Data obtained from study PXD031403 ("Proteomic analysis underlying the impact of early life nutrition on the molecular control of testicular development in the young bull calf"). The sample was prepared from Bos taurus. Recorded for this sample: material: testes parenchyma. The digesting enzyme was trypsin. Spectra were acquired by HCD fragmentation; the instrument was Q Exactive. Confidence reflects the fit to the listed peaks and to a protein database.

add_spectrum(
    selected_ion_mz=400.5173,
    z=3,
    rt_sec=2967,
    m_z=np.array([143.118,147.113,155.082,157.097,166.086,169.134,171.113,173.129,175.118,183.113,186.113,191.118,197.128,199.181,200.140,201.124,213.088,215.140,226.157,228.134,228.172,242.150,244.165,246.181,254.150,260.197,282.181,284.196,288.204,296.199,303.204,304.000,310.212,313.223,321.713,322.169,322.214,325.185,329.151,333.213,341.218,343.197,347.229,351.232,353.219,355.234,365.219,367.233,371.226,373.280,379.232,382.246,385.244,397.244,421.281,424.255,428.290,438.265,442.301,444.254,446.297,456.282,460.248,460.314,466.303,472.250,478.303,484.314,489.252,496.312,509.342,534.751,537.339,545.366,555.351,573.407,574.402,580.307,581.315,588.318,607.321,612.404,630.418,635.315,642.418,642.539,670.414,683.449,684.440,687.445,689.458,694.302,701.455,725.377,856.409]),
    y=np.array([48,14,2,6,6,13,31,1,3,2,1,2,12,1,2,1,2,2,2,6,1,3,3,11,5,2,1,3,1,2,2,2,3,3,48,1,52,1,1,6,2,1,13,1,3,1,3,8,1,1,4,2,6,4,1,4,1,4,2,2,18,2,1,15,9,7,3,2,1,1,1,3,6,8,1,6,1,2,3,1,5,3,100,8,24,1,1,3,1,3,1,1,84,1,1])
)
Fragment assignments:
m/z 147.113: y1+
m/z 226.157: y2-H2O+
m/z 244.165: y2+
m/z 489.252: y4+
m/z 534.751: y9++
m/z 588.318: y5+
m/z 725.377: y6+
m/z 856.409: y7+
Rank 1: MPDMHVNMPK
Assignment confidence: good
Other candidates: none in contention
Mods: none; Error: +0.3 ppm; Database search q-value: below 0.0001; Protein: AHNAK nucleoprotein (AHNAK, A0A3Q1NE82); Taxon: Bos taurus